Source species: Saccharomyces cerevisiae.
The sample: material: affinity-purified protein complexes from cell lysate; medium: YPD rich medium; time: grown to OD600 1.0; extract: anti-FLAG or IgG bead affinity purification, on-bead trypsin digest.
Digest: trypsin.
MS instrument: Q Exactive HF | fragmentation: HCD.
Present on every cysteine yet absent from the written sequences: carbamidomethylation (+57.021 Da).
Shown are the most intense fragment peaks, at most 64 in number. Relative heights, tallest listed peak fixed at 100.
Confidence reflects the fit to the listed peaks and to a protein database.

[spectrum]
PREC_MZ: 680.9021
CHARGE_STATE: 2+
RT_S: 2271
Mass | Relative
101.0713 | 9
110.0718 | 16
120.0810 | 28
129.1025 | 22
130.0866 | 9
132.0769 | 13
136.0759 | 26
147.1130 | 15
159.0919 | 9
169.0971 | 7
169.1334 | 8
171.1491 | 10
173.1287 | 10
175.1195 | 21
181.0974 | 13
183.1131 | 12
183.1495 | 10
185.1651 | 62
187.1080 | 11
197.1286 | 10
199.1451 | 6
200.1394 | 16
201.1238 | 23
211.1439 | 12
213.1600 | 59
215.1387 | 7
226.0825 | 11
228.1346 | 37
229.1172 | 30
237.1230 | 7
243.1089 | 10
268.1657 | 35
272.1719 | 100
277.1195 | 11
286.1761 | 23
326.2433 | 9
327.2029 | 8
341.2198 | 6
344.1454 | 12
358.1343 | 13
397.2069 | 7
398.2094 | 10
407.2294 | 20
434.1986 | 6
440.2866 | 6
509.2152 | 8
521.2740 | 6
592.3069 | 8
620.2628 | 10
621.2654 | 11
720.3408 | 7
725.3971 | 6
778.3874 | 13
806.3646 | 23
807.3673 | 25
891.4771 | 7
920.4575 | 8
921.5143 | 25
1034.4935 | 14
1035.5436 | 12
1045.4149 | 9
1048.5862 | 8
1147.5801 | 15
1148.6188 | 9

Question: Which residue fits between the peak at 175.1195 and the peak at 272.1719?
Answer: Gap: 97.0524 | Match: proline (P) | Residue mass: 97.0528

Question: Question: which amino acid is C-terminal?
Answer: Arginine, written R.

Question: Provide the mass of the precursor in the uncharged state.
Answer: Computed: 1359.790 Da. Method: (m/z − 1.00728) × 2.

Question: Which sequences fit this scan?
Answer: LVINPVLQPDPR - confident

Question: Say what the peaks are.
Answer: Q immonium = 101.0713; y1+ = 175.1195; a2+ = 185.1651; b2+ = 213.1600; y2+ = 272.1719; b3+ = 326.2433; int(VIN) = 327.2029; int(VLQ) = 341.2198; b4+ = 440.2866; y6+ = 725.3971; y8+ = 921.5143

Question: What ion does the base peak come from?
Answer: The peak at m/z 272.1719 comes from y2+, that is, the last 2 residues (PR), charge 1+.

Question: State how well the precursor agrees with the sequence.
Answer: From the calculated m/z, 680.9010, an error of +1.6 ppm follows.

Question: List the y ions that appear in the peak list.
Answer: y1, y2, y6 and y8.